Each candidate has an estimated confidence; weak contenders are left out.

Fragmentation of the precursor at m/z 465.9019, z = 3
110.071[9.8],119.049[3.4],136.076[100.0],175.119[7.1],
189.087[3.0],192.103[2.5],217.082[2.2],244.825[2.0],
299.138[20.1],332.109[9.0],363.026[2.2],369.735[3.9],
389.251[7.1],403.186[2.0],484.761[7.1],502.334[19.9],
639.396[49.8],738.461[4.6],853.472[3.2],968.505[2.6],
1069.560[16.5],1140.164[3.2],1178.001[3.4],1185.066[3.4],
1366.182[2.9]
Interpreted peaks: {"y1 +R": 175.119, "y3 +TI": 389.251, "y4 +L": 502.334, "y5 +H": 639.396, "y6 +V": 738.461, "y6^2+": 369.735, "y8 +DD": 968.505, "y8^2+": 484.761, "y9 +T": 1069.560, "a2": 299.138, "internal-TD-28": 189.087, "internal-TD": 217.082, "internal-TDD": 332.109, "H immonium": 110.071, "Y immonium": 136.076}
Top candidate: YYTDDVHLTIR
Certainty: almost certain
Modifications: none | Elemental formula: C63H94N16O20 | Monoisotopic mass: 1394.6830 Da | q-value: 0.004 | Protein: Zinc finger protein (ACA1_066070, L8H071) | Protein positions: 65-75 | Measured neutral mass: 1394.684 Da

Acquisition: Sample origin: Acanthamoeba castellanii str. Neff. Recorded for this sample: strain: Neff; material: purified mature cyst walls. Proteolysis: trypsin.